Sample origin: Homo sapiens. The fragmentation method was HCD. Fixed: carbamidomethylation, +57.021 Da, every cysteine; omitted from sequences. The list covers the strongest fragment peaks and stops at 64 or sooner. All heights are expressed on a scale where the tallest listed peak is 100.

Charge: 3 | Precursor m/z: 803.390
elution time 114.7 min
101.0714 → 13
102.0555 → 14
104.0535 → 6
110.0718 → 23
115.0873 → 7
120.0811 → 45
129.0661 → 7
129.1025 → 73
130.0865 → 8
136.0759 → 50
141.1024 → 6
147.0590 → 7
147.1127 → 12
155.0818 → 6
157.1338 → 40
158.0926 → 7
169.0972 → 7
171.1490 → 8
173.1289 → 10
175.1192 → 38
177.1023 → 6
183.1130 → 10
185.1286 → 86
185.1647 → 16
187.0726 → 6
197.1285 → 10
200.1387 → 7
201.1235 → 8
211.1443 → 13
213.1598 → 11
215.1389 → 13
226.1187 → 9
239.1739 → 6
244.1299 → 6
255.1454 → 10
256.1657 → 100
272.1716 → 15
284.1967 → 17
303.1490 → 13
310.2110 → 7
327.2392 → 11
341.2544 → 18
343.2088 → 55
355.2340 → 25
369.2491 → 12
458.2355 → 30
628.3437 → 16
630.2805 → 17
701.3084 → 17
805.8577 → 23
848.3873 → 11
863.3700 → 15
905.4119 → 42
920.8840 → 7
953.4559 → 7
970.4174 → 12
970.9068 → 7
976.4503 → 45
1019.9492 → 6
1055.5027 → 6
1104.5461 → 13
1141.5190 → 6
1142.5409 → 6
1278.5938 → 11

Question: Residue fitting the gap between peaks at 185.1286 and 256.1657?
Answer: Taking the difference yields 71.0371, in agreement with alanine (A), residue mass 71.0371.

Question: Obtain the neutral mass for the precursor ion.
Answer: 2407.148 Da, from (m/z − 1.00728) × 3.

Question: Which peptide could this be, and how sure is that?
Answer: IAALVVDNGSGM[+15.9949]CKAGFAGDDAPR
Match confidence: very likely

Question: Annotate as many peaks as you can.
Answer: [(101.0714, "int(AG-28)"), (104.0535, "M immonium"), (120.0811, "F immonium"), (129.0661, "int(AG)"), (141.1024, "int(AP-28)"), (157.1338, "a2"), (158.0926, "y1-17"), (169.0972, "int(AP)"), (175.1192, "y1"), (185.1286, "b2"), (185.1647, "int(LV-28)"), (187.0726, "int(DA)"), (200.1387, "int(KA)"), (213.1598, "int(LV)"), (255.1454, "y2-17"), (256.1657, "b3"), (272.1716, "y2"), (284.1967, "int(ALV)"), (341.2544, "a4"), (343.2088, "y3"), (355.2340, "int(AALV)"), (369.2491, "b4"), (458.2355, "y4"), (630.2805, "y6"), (848.3873, "y8"), (905.4119, "y9"), (970.9068, "y19^2"), (976.4503, "y10"), (1104.5461, "y11")]

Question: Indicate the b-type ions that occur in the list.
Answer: b2, b3 and b4.

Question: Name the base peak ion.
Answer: m/z 256.1657 = b3; the first 3 residues (IAA), charge 1+.

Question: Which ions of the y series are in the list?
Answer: y1, y2, y3, y4, y6, y8, y9, y10, y11 and y19.

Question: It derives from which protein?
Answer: Actin, cytoplasmic 1 (ACTB, P60709), residues 5 to 28.